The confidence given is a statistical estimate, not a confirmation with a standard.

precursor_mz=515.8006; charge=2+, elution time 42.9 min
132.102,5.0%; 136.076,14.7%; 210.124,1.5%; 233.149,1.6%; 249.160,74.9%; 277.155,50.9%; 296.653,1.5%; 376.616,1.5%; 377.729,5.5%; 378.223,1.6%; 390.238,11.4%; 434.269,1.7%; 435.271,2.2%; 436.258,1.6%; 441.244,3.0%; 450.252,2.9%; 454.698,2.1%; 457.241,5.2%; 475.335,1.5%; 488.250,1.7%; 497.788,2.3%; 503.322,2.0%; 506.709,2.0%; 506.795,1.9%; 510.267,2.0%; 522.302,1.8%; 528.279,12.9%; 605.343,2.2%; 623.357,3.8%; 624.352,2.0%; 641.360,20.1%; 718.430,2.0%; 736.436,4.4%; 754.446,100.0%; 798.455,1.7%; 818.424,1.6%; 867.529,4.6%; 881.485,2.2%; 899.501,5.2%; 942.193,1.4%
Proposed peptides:
1) YILLAHSTL (almost certain)
Modifications: none; Elemental formula: C49H79N11O13; Theoretical neutral mass: 1029.5859 Da; Error: +0.7 ppm; Share of listed intensity explained: 92%; Neutral mass: 1029.587 Da
Interpreted peaks: 132.10 y1 | 136.08 Y immonium | 233.15 y2 | 249.16 a2 | 277.16 b2 | 377.73 y7^2 | 390.24 b3 | 434.27 y8^2 | 435.27 internal LLAH | 441.24 b8-18^2 | 450.25 b8^2 | 457.24 y4 | 503.32 b4 | 506.80 p-18^2 | 510.27 y5-18 | 528.28 y5 | 623.36 y6-18 | 641.36 y6 | 736.44 y7-18 | 754.45 y7 | 798.46 b7 | 867.53 y8 | 881.49 b8-18 | 899.50 b8

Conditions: Fragmented using HCD. These are synthetic peptides, not a digest.